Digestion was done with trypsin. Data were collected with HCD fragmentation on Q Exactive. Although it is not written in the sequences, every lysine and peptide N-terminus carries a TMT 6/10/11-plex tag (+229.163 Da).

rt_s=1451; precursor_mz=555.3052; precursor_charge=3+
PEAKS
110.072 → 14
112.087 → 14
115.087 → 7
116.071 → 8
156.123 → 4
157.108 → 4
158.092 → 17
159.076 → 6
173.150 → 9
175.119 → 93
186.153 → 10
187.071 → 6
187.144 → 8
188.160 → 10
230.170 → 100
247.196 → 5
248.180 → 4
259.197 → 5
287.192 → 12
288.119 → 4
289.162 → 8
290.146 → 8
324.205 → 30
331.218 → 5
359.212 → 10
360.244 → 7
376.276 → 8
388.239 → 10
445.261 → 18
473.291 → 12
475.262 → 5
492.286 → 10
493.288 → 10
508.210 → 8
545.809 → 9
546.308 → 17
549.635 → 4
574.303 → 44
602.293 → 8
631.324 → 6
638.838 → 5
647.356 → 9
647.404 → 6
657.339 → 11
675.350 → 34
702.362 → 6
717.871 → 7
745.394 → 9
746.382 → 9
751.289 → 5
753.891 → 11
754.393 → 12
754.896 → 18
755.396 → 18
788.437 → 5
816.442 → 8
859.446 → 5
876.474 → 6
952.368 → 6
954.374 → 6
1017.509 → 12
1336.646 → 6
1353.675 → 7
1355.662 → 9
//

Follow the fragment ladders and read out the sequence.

Precursor (3+) at m/z 555.3052: neutral mass 1662.894 Da.

y fragments, read from the C-terminus, starting with one water and one proton (19.018):
y1 175.119: +156.101 = R
y2 290.146: +115.027 = D
y3 647.404: +357.258 = K(+229.16)
y5 876.474: +229.070 = possibly D + N (order not shown)
MH+ - last y ion: 787.43 = residues left unassigned

In the b series, reading runs from the N-terminus and begins at a proton (1.007):
b1 287.192: +286.185 = G with the terminal +229.16
b2 388.239: +101.047 = T
b3 445.261: +57.022 = G
b4 574.303: +129.042 = E
b5 675.350: +101.047 = T
b6 788.437: +113.087 = L/I
b8 1017.509: +229.072 = possibly D + N (order not shown)
Going from the last b ion to the whole peptide (MH+ minus water): 628.38 = residues left unassigned

Reading, N- to C-terminus: GTGETL<229.072>KDR (unresolved stretches are given as masses). L stands for leucine or isoleucine, which have the same mass.

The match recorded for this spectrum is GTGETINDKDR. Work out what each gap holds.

ND accounts for the 229.072 gap (calc. 229.070).
Calculated mass 1662.894 Da; observed 1662.894 Da.

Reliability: very strong, 99%
Peak assignments: 112.087 is imm(R-NH3) | 157.108 is y1-H2O | 158.092 is y1-NH3 | 159.076 is TG internal | 175.119 is y1 | 187.071 is GE internal | 230.170 is cleaved tag | 259.197 is a1 | 287.192 is b1 | 288.119 is TGE internal | 290.146 is y2 | 324.205 is y3 2+ | 360.244 is a2 | 388.239 is b2 | 445.261 is b3 | 473.291 is DK internal | 545.809 is y7 2+ | 546.308 is a4 | 549.635 is prec-NH3 3+ | 574.303 is b4 | 638.838 is y9 2+ | 647.356 is a5 | 647.404 is y3 | 657.339 is b5-H2O | 675.350 is b5 | 702.362 is NDKD internal | 745.394 is b10 2+ | 788.437 is b6 | 859.446 is y5-NH3 | 876.474 is y5 | 1017.509 is b8